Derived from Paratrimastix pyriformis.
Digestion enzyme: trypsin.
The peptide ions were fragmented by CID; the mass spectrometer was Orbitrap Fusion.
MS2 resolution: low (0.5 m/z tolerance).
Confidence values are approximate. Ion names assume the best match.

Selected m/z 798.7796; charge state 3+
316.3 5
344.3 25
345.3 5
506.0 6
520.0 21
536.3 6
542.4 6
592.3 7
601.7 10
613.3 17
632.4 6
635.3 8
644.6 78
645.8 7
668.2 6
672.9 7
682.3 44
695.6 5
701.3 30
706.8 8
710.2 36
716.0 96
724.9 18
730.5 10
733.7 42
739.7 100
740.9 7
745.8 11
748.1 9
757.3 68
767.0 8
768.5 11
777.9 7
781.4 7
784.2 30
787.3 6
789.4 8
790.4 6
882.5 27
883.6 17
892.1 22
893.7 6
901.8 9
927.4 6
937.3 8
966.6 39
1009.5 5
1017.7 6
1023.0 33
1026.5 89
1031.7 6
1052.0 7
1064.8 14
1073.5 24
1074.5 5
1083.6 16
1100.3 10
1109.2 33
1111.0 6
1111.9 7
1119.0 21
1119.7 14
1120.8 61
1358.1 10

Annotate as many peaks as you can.
| m/z | ion |
|---|---|
| 316.3 | a1 |
| 344.3 | b1 |
| 520.0 | b8^2 |
| 542.4 | b3 |
| 601.7 | b13^3 |
| 613.3 | b4 |
| 644.6 | b14^3 |
| 682.3 | b15^3 |
| 716.0 | b16^3 |
| 739.7 | b17^3 |
| 748.1 | y11-18^2 |
| 757.3 | y11^2 |
| 789.4 | y7 |
| 882.5 | b7 |
| 883.6 | b7+i |
| 901.8 | b13^2 |
| 966.6 | b14^2 |
| 1023.0 | b15^2 |
| 1026.5 | y17^2 |
| 1073.5 | b16^2 |

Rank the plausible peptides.
(+229.16)-NPTAPGDRPIK(+229.16)PVEITAC(+57.02)
Conf.: high

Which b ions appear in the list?
b1, b3, b4, b7, b8, b13, b14, b15, b16 and b17.

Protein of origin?
peptidylprolyl isomerase (PAPYR_6944, A0ABQ8UJG5), residues 152 to 169.

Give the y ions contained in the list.
y7, y11 and y17.